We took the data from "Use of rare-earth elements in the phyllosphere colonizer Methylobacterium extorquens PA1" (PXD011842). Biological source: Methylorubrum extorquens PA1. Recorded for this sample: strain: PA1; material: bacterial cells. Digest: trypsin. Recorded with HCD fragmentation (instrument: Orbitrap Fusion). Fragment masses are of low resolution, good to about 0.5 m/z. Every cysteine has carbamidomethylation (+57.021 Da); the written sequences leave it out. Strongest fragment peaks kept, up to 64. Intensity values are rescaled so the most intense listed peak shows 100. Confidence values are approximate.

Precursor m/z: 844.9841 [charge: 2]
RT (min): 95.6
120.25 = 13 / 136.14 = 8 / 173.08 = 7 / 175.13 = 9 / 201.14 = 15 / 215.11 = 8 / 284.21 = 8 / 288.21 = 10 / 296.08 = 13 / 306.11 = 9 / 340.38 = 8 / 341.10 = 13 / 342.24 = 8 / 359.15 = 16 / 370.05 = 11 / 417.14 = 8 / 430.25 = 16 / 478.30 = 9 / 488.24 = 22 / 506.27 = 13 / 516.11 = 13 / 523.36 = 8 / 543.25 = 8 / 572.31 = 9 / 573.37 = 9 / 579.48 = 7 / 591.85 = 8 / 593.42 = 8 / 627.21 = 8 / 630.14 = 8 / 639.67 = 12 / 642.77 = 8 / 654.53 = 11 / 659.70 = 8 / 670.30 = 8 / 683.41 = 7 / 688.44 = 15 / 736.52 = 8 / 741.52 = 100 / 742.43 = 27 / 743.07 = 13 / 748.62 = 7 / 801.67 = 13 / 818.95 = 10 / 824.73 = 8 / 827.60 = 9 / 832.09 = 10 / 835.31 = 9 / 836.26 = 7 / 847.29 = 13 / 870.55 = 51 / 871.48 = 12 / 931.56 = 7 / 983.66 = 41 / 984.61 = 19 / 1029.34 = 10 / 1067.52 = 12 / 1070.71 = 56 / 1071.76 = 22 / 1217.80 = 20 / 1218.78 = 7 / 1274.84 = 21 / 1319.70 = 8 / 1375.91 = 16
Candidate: LSLTGFSLEPTIAALR
Match probability: 0.99
Elemental formula: C77H129N19O23
Matched intensity: 57%
Cleavages seen: 13 of 15
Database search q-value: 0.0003
Order not fixed by the main ion series: L1-S2, P10-T11
Peaks accounted for: Imm-F 120.25; a2 173.08; y1 175.13; b2 201.14; y2 288.21; b3-H2O 296.08; y3 359.15; y4 430.25; y5 543.25; b7-H2O or y13++ 688.44; y7 741.52; y7 iso1 742.43; y8 870.55; y8 iso1 871.48; b9-NH3 931.56; y9 983.66; y9 iso1 984.61; y10 1070.71; y10 iso1 1071.76; y11 1217.80; y11 iso1 1218.78; y12 1274.84; y13 1375.91